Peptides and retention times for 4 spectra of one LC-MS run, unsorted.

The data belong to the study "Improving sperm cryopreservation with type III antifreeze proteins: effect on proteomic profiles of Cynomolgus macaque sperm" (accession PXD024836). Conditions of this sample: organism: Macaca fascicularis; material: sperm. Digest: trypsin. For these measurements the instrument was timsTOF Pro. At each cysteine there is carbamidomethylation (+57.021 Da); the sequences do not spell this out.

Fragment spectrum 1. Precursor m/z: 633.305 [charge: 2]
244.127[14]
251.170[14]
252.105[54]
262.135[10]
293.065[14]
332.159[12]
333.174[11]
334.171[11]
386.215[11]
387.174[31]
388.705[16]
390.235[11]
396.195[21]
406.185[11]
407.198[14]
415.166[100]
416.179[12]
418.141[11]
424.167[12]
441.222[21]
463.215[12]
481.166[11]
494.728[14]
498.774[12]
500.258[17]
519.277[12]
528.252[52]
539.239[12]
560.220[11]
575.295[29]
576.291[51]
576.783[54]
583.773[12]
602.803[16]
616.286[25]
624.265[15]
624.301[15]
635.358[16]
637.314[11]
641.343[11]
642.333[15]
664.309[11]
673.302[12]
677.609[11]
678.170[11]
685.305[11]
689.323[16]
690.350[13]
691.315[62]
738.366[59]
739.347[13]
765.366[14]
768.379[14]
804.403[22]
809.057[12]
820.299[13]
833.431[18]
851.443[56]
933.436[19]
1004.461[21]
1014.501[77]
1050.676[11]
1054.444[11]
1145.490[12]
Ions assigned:
  244.127 y2-H2O
  252.105 b3
  262.135 y2
  333.174 y3
  387.174 a4
  390.235 internal IYL
  415.166 b4
  500.258 a5
  519.277 internal IYLE
  528.252 b5
  575.295 y5
  576.291 y9^2
  624.301 prec-H2O^2
  673.302 b6-H2O
  691.315 b6
  738.366 y6
  804.403 b7
  833.431 y7-H2O
  851.443 y7
  933.436 b8
  1004.461 b9
  1014.501 y8
Peptide call: GGHYIYLEADK, secure, 99%
Retention time: 15.3 min

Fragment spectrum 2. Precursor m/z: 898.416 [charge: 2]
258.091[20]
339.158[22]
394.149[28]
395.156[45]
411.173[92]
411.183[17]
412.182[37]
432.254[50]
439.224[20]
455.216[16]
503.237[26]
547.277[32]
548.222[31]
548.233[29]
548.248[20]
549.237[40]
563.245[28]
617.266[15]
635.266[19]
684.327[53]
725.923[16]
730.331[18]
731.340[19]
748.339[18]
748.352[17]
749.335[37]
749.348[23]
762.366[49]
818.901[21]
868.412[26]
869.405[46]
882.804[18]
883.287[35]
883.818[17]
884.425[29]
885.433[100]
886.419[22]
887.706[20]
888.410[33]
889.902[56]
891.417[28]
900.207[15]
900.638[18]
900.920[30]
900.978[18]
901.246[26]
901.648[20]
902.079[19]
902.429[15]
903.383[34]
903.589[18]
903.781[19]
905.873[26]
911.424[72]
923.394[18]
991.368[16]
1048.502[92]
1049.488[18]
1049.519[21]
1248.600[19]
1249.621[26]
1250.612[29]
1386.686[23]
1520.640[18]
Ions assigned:
  411.183 b3
  432.254 y3
  547.277 y4
  548.233 b4
  548.248 b9^2
  617.266 b5-H2O
  635.266 b5
  684.327 y6-NH3
  730.331 b6-H2O
  748.352 b6
  868.412 y8-NH3
  885.433 y8
  889.902 prec-NH3^2
  911.424 b7
  1048.502 y9
  1248.600 y11
Peptide call: CLHHSIYPSPGN(deam)KER, secure, 98%
Retention time: 5.6 min

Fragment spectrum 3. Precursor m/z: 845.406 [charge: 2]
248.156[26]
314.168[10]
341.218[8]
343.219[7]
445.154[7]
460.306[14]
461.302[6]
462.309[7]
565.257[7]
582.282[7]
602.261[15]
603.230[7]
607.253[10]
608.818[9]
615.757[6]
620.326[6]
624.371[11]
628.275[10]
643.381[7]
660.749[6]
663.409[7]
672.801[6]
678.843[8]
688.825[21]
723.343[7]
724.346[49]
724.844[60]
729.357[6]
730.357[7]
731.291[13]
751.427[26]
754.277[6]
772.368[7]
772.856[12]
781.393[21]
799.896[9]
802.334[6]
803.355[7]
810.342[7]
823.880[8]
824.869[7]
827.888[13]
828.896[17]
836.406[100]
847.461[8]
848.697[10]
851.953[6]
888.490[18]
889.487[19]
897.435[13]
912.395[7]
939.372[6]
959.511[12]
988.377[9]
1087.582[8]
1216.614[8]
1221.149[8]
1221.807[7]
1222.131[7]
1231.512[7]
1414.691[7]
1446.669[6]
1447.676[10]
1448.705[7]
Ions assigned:
  248.156 y2
  314.168 b3
  460.306 y4
  603.230 b5
  607.253 b10-NH3^2
  608.818 y10^2
  615.757 b10^2
  688.825 y11^2
  724.346 y12^2
  724.844 y12^2 isotope
  731.291 b6
  751.427 y6
  772.368 b13^2
  802.334 b7
  836.406 prec-H2O^2
  888.490 y7
  889.487 y7 isotope
  939.372 b8
  959.511 y8
  1087.582 y9
  1216.614 y10
  1447.676 y12
Peptide call: ELACEQAHQYLVTK, secure, 99%
Retention time: 28.4 min

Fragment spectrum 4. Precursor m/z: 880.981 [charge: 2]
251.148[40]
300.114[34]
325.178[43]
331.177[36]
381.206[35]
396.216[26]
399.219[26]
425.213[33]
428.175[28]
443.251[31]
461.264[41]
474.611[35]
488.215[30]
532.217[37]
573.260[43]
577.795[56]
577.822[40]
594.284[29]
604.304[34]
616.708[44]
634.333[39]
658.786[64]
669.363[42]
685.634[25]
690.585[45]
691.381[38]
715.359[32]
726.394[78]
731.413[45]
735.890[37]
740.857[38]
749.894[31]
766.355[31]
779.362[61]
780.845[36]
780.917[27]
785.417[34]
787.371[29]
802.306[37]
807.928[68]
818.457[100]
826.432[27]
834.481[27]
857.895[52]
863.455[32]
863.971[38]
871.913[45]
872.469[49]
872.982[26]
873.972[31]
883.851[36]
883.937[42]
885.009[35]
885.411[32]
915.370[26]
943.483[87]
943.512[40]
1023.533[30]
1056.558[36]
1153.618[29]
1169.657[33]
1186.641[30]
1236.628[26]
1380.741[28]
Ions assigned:
  381.206 y3
  461.264 b4
  634.333 b11^2
  726.394 b13^2
  731.413 b6
  780.917 y13^2
  807.928 b14^2
  818.457 y7
  872.469 prec-NH3^2
  943.483 b8
  1056.558 b9
  1153.618 b10
  1186.641 y10
  1380.741 b12
Peptide call: LSFLNRPDLPNLAYK, secure, 99%
Retention time: 55.1 min